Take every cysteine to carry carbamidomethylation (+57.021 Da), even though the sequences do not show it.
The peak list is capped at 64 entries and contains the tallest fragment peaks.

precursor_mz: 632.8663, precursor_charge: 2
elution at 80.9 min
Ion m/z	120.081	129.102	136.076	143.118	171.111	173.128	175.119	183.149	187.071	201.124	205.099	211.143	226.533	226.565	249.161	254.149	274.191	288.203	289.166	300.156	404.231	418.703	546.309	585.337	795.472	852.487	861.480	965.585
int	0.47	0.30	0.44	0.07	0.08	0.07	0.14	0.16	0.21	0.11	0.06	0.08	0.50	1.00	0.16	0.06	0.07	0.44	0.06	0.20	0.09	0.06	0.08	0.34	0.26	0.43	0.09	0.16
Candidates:
* EGILGPIPVDRV - confident
Monoisotopic mass: 1263.7187 Da
Precursor mass error: -0.5 ppm
Backbone bonds with an ion: 6 of 11
Source protein: Probable glycine dehydrogenase (decarboxylating) subunit 1 (gcvPA, A0ABX5QQR5)
Residues: 400-411
Organism: Fervidobacterium changbaicum
Precursor neutral mass: 1263.718 Da
Order not fixed by the main ion series: E1-G2, P6-I7, P8-D10, R11-V12
Explained peaks: 187.07 b2 | 274.19 y2 | 300.16 b3 | 585.34 y5 | 795.47 y7 | 852.49 y8 | 965.59 y9

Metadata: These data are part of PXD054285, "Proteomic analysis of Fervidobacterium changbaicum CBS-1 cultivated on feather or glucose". Biological source: Fervidobacterium changbaicum. Sample details: strain: CBS-1; genome: CP026721. The peptides result from digestion with trypsin. Instrument: Orbitrap Exploris 480.